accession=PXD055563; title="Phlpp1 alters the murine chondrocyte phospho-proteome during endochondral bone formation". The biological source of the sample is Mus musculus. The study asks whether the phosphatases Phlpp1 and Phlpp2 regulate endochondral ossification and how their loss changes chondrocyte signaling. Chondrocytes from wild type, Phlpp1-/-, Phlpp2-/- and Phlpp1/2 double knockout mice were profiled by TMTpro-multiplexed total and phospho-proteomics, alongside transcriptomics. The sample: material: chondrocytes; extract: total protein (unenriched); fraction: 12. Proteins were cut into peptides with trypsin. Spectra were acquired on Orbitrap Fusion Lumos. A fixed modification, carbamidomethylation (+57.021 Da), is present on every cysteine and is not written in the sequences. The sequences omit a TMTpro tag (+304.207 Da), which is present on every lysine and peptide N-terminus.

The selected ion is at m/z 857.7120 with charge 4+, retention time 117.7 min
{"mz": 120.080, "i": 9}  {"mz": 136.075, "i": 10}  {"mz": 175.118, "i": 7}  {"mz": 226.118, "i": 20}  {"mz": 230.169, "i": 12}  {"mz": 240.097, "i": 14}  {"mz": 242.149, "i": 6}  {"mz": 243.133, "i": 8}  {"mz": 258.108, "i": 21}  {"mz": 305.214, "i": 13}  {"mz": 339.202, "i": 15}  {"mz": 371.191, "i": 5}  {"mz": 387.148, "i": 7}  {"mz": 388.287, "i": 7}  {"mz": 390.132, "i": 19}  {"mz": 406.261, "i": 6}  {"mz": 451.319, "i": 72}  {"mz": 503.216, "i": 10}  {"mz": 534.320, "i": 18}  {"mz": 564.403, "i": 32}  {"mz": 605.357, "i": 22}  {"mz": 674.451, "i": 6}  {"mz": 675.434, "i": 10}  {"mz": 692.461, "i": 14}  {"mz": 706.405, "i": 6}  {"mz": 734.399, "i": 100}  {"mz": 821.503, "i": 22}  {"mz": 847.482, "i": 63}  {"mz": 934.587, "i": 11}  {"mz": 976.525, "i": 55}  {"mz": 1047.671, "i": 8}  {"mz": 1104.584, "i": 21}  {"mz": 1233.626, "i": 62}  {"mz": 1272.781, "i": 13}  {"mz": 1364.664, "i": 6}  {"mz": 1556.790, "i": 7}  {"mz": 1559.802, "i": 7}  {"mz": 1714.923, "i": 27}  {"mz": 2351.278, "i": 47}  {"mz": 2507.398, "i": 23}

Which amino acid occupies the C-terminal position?
Lysine, K.

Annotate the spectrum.
451.319: y1, 564.403: y2, 692.461: y3, 821.503: y4, 934.587: y5, 1047.671: y6, 1272.781: y8, 406.261: b1, 534.320: b2, 605.357: b3, 734.399: b4, 847.482: b5, 976.525: b6, 1104.584: b7, 1233.626: b8, 1364.664: b9, 674.451: y3-H2O, 675.434: y3-NH3, 706.405: a4, 226.118: int(PQ), 240.097: int(EQ-H2O), 242.149: int(LQ), 243.133: int(EI), 258.108: int(EQ), 339.202: int(PQL), 371.191: int(IEQ), 387.148: int(EQE), 136.075: immonium Y, 305.214: tag ion

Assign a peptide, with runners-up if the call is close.
TQAEIEQEMATLQYTNPQLLEQLK [99%]

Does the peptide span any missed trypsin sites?
Zero missed sites.

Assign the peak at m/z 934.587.
m/z 934.587 represents y5, namely the last 5 residues (LEQLK), charge 1+.

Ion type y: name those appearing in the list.
y1, y2, y3, y4, y5, y6 and y8.

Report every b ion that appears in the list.
b1, b2, b3, b4, b5, b6, b7, b8 and b9.